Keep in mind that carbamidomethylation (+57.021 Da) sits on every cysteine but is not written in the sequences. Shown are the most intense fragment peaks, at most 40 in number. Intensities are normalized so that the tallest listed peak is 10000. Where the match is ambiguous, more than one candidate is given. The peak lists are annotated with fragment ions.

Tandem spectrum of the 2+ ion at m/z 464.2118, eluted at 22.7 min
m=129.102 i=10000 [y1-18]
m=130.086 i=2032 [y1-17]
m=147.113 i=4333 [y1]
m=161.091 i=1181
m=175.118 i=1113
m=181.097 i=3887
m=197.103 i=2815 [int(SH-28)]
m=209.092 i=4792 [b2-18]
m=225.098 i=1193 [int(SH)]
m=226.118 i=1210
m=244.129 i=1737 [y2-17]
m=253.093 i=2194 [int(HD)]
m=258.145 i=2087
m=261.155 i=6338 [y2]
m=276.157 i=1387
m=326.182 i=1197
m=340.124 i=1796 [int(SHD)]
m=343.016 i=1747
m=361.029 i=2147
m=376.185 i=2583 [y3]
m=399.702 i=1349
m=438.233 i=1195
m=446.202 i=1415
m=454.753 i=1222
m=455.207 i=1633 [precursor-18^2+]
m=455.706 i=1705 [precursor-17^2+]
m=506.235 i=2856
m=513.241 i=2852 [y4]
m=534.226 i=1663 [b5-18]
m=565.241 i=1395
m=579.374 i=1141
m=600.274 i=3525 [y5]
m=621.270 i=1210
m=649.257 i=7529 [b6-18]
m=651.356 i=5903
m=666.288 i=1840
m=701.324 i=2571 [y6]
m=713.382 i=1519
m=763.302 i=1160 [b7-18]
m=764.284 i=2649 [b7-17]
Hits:
1) EPTSHDNK - 99%
Modifications: none | Chemical formula: C37H58N12O16 | Calculated mass: 926.4094 Da | Mass error: -0.4 ppm | Explained intensity: 64% | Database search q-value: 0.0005 | Protein: E3 SUMO-protein ligase RanBP2 (RANBP2, P49792) | Position in protein: 1325-1332 | Species: Homo sapiens | Residues whose order the peaks leave open: E1-P2

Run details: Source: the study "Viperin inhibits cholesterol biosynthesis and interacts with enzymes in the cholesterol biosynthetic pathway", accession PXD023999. Sample species: Homo sapiens. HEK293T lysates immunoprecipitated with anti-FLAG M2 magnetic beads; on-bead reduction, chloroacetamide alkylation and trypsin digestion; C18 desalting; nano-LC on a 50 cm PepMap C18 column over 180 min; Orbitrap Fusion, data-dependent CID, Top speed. Recorded for this sample: strain: HEK293T; material: cells; genotype: 3x-FLAG empty vector; treatment: anti-FLAG pull-down; extract: anti-FLAG immunoprecipitation. The proteins were cleaved with trypsin. Which instrument and fragmentation? Orbitrap Fusion and HCD.